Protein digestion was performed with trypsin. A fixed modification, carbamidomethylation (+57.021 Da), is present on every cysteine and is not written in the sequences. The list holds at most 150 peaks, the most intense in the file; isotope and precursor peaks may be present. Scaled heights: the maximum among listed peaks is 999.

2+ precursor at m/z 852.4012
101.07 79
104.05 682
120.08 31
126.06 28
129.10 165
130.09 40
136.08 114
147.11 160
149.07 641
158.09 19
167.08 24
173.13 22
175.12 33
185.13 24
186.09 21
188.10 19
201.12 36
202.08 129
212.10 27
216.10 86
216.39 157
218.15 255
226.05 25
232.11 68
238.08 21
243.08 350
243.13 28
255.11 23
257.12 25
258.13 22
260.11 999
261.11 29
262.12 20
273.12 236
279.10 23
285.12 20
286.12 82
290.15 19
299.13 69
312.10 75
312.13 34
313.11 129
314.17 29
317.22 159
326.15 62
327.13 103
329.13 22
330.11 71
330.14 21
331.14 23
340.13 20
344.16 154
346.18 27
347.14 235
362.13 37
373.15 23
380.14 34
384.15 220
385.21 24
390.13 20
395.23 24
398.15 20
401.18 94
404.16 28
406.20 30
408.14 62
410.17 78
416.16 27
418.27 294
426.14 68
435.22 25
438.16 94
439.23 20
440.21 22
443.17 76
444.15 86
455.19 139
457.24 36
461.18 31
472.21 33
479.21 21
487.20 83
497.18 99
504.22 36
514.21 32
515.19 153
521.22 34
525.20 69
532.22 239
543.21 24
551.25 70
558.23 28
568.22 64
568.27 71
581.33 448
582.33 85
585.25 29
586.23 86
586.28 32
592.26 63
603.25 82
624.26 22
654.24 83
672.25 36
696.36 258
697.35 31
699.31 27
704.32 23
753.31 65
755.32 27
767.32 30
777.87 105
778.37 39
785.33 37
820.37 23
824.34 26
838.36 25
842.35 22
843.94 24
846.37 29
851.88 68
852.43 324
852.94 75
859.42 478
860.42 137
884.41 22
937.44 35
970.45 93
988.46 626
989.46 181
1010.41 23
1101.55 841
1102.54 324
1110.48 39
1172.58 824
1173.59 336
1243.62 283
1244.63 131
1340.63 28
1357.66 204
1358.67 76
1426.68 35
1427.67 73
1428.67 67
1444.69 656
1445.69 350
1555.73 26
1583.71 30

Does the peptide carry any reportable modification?
No.

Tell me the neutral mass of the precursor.
The neutral mass is 1702.788 Da, from (m/z − 1.00728) × 2.

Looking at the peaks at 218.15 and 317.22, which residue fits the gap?
For a gap of 99.07, the match is valine (V), with residue mass 99.07.

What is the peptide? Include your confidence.
MQSNAALEYDYTVAK
Probability correct: 0.99
Also possible: none in contention

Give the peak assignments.
b2: 260.11
y9: 1101.55
y10: 1172.58
M immonium: 104.05
y13: 1444.69
y8: 988.46
y7: 859.42
y5: 581.33
b2-NH3: 243.08
y13 isotope: 1445.69
y10 isotope: 1173.59
y9 isotope: 1102.54
y4: 418.27
y11: 1243.62
y6: 696.36
y2: 218.15
b5: 532.22
internal-SNA: 273.12
b3: 347.14
y12: 1357.66
y8 isotope: 989.46
y1-H2O: 129.10
y1: 147.11
y3: 317.22
internal-SNAA: 344.16
b5-NH3: 515.19
y7 isotope: 860.42
y11 isotope: 1244.63
internal-SN: 202.08
Y immonium: 136.08
y14-H2O^2+: 777.87
internal-QSNA: 401.18
y8-H2O: 970.45
internal-QS: 216.10
b4-NH3: 444.15
b6-NH3: 586.23
y5 isotope: 582.33
b6: 603.25
Q immonium: 101.07
b4-H2O: 443.17
y12 isotope: 1358.67
y13-NH3: 1427.67
b3-NH3: 330.11
a2: 232.11
y13-NH3 isotope: 1428.67
internal-EYD: 408.14
y1-NH3: 130.09
y14-H2O^2+ isotope: 778.37
internal-DYT-H2O: 362.13
y2-NH3: 201.12
a5: 504.22
y13-H2O: 1426.68
internal-LEYD: 521.22
internal-QSN-H2O: 312.13
internal-DYT: 380.14
b5-H2O: 514.21
b4: 461.18
y6 isotope: 697.35
internal-LEY: 406.20
b2 isotope: 261.11
internal-ALE: 314.17
b6-H2O: 585.25
y12-NH3: 1340.63
internal-LE: 243.13
b7-NH3: 699.31
y14-NH3: 1555.73
internal-NAA: 257.12
internal-YTVA: 435.22
internal-YDYT: 543.21
internal-AALE: 385.21
internal-AL: 185.13
internal-YD: 279.10
internal-SNA-H2O: 255.11
b3-H2O: 329.13
internal-NA: 186.09
internal-DYTV: 479.21
internal-QSN: 330.14
internal-EYD-H2O: 390.13
internal-NA-CO: 158.09
internal-QS-CO: 188.10

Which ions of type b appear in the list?
b2, b3, b4, b5 and b6.

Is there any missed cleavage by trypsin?
It has none.